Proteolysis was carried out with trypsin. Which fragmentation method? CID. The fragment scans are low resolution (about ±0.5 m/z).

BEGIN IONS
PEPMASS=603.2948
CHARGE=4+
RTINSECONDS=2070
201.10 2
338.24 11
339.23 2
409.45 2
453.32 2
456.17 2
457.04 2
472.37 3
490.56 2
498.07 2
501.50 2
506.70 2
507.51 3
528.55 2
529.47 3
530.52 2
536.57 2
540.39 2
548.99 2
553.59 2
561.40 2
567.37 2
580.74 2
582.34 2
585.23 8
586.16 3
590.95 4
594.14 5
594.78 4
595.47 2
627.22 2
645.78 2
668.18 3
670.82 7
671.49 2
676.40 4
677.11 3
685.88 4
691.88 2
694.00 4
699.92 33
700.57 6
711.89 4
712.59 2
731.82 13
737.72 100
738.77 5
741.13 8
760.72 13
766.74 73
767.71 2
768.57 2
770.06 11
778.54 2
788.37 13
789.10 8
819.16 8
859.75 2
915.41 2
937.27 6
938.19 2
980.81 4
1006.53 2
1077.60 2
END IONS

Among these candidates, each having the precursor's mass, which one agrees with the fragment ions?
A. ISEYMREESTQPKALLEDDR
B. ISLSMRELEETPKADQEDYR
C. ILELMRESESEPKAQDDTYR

B fits best. Matched b and y ion counts: 7 for A, 21 for B and 5 for C.

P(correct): 0.99
Fragment ions: 201.10 [b2], 338.24 [y2], 453.32 [y3], 594.78 [b10^2+], 676.40 [y11^2+], 699.92 [y17^3+], 737.72 [y18^3+], 741.13 [y12^2+], 760.72 [y19-H2O^3+ or y19-NH3^3+], 766.74 [y19^3+], 788.37 [y13-H2O^2+], 1006.53 [y8-H2O]